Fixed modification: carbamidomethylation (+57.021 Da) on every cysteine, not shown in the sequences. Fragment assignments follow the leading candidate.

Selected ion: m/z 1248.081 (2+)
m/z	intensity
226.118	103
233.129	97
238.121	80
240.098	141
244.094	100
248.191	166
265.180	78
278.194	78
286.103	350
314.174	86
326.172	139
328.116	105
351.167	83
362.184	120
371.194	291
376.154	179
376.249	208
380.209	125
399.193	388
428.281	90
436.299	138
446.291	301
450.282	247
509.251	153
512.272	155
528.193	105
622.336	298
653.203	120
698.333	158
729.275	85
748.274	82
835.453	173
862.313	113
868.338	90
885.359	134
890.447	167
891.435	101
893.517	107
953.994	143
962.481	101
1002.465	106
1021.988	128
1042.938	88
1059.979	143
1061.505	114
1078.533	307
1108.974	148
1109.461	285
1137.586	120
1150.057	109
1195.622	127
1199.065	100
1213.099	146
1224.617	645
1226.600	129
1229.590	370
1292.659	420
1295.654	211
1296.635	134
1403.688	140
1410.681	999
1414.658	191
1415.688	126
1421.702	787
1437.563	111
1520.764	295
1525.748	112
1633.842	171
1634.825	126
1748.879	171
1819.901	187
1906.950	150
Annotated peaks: 1421.70 y12; 1292.66 y11; 1078.53 y9; 622.34 y5; 1520.76 y13; 1819.90 y16; 835.45 y7; 1748.88 y15; 1633.84 y14; 509.25 y4; 1906.95 y17; 953.99 y17++; 1403.69 y12-H2O; 380.21 y3; 1061.51 y9-NH3; 862.31 b8; 244.09 b2; 729.28 b7-H2O; 265.18 y2
Candidate peptides:
  NEDETSADLVETINENVIEDNK(+4.03) | very strong, 99%
Mods: a SILAC label on K22
Elemental formula: C101H159[2H]4N27O46
Matched intensity: 30%
Protein match: Activating transcription factor 7-interacting protein 1 (ATF7IP, Q6VMQ6)
Measured neutral mass: 2494.147 Da
Stretches of unproven order: N1-E2, D3-T5, T12-I13, N14-E15, N16-V17, N21-K22

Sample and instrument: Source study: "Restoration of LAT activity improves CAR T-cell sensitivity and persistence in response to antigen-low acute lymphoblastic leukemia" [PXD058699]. Material from Homo sapiens was analysed. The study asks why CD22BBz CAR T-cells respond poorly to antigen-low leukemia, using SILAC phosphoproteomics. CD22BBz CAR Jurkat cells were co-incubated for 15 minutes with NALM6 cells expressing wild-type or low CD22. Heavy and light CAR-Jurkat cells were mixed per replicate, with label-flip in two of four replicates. Enzyme: trypsin. Spectra from Q Exactive HF-X. Fragment peaks have been charge-reduced to 1+ wherever their charge could be determined.